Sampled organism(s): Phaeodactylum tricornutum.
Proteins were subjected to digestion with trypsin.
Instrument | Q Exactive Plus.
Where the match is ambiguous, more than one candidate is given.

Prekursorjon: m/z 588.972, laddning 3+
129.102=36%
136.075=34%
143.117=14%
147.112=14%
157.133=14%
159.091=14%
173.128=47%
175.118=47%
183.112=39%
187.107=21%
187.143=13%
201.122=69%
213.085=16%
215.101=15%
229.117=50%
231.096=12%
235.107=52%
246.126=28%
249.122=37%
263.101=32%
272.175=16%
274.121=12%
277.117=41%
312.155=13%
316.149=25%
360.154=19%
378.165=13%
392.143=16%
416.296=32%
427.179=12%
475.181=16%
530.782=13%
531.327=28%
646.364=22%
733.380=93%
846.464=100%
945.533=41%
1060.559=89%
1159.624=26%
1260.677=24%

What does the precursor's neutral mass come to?
Computed: 1763.894 Da. Method: (m/z − 1.00728) × 3.

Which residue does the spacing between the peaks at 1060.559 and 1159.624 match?
The gap equals 99.065 and corresponds to valine (V), which has a residue mass of 99.068.

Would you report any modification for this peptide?
None.

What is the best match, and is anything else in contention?
IDFETVDVLSDDKIR
Reliability: confident
Could also be: n/a

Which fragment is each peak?
175.118 y1, 187.107 VD-CO internal, 201.122 a2, 213.085 ET-H2O internal, 215.101 VD internal, 229.117 b2, 231.096 ET internal, 235.107 DF-CO internal, 249.122 FE-CO internal, 263.101 DF internal, 277.117 FE internal, 316.149 TVD internal, 360.154 FET-H2O internal, 378.165 FET internal, 392.143 DFE internal, 416.296 y3, 530.782 y9++, 531.327 y4, 733.380 y6, 846.464 y7, 945.533 y8, 1060.559 y9, 1159.624 y10, 1260.677 y11

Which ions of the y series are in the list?
y1, y3, y4, y6, y7, y8, y9, y10 and y11.